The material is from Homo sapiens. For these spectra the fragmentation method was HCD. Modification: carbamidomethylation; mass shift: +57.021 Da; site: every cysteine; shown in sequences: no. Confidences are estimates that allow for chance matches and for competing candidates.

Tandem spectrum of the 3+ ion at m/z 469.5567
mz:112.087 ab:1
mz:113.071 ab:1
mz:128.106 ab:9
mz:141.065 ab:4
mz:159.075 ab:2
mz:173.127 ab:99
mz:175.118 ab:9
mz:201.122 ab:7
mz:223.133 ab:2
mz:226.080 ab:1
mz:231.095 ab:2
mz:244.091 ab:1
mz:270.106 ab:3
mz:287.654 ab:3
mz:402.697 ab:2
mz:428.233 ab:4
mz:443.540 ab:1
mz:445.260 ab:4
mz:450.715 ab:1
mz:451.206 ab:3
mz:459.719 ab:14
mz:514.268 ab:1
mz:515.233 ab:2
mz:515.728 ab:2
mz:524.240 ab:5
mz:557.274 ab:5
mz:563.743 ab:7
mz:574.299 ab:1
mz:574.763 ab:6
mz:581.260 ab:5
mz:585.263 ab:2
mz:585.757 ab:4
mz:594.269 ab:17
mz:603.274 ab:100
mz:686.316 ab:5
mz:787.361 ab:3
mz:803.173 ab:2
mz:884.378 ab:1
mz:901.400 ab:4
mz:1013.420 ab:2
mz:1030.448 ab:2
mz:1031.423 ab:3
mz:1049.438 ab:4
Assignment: SIGTENTEENRR with an M+1 precursor
Estimated probability: 0.90
Mods: none
Formula: C54H92N20O24
Calculated mass: 1404.6593 Da
Explained intensity: 87%
Bond coverage: 8 of 11
Species: Homo sapiens
Observed mass: 1405.648 Da (M+1 peak)
Residues the ladder does not order: S1-I2, T7-E8, N10-R11
Marked peaks: 112.087 -> imm R-NH3 | 141.065 -> internal GT-H2O | 159.075 -> internal GT | 173.127 -> a2+ | 175.118 -> y1+ | 201.122 -> b2+ | 223.133 -> y3++ | 226.080 -> internal EN-H2O | 231.095 -> internal TE | 244.091 -> internal EN | 287.654 -> y4++ | 402.697 -> y6++ | 428.233 -> y3-NH3+ | 445.260 -> y3+ | 450.715 -> y7-H2O++ | 451.206 -> y7-NH3++ | 459.719 -> y7++ | 515.233 -> y8-H2O++ | 515.728 -> y8-NH3++ | 524.240 -> y8++ | 557.274 -> y4-NH3+ | 574.299 -> y4+ | 574.763 -> y9++ | 594.269 -> y10-H2O++ | 603.274 -> y10++ | 686.316 -> y5-NH3+ | 787.361 -> y6-NH3+ | 901.400 -> y7-NH3+ | 1030.448 -> y8-NH3+